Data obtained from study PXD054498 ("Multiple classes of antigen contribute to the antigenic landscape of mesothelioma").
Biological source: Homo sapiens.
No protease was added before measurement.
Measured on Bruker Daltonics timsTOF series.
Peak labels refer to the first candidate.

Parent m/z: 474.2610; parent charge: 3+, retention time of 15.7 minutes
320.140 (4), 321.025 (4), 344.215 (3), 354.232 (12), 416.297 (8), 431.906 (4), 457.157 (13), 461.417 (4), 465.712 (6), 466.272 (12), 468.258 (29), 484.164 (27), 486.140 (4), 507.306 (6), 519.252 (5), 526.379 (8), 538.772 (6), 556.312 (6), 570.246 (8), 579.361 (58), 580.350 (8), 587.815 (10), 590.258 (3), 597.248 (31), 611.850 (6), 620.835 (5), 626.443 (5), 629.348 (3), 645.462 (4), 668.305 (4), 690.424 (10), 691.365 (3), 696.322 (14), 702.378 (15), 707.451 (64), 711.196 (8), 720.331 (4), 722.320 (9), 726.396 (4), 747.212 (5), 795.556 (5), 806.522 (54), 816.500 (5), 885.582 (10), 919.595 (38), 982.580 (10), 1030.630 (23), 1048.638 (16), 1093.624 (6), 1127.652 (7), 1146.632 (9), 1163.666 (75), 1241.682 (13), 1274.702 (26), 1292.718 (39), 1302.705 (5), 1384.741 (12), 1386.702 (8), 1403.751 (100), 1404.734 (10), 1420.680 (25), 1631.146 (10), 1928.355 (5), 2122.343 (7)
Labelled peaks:
466.272 → y3
579.361 → y4
707.451 → y5
354.232 → y5^2
806.522 → y6
919.595 → y7
1048.638 → y8
1163.666 → y9
1292.718 → y10
556.312 → b9^2
690.424 → y5-NH3
1030.630 → y8-H2O
1146.632 → y9-NH3
1274.702 → y10-H2O
484.164 → b4-H2O
597.248 → b5-H2O
696.322 → b6-H2O
1093.624 → b9-H2O
611.850 → b10-NH3^2
468.258 → p-H2O^3
526.379 → int(KIRK)
Best candidate: QEDELVKIRKY (99%)
Mods: none
Chemical formula: C63H105N17O20
Mass error: -7.7 ppm
Bonds covered: 9 of 10
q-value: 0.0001
Order taken from the database: K10-Y11